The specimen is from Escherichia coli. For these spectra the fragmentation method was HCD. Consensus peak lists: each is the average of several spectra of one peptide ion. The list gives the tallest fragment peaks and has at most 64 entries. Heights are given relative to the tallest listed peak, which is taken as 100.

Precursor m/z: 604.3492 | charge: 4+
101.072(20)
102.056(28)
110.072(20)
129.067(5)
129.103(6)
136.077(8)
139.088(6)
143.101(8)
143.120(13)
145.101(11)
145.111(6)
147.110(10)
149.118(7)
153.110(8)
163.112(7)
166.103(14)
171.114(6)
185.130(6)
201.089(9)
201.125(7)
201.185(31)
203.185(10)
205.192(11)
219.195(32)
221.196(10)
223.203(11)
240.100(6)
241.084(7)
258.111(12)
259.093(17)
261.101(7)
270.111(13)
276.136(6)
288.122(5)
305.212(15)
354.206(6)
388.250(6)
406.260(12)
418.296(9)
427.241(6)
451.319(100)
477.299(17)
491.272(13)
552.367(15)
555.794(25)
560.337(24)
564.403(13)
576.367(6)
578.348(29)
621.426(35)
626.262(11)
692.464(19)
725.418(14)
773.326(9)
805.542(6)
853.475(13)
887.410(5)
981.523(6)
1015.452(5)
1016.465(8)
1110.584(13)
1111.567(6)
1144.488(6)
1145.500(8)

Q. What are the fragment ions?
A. 101.07 immonium Q, 102.06 immonium E, 270.11 int. AES-H2O, 288.12 int. AES, 305.21 tag ion, 406.26 b1, 451.32 y1, 477.30 b2, 560.34 b3-H2O, 564.40 y2, 578.35 b3, 621.43 y3, 692.46 y4, 725.42 b4, 805.54 y5, 853.48 b5, 981.52 b6, 1110.58 b7

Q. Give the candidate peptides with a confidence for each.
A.
1. [iTRAQ8plex]-TATFQQEVAESILAGIK[iTRAQ8plex] | almost certain

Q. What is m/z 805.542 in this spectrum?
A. m/z 805.542 is assigned as y5, that is, the last 5 residues (LAGIK), charge 1+.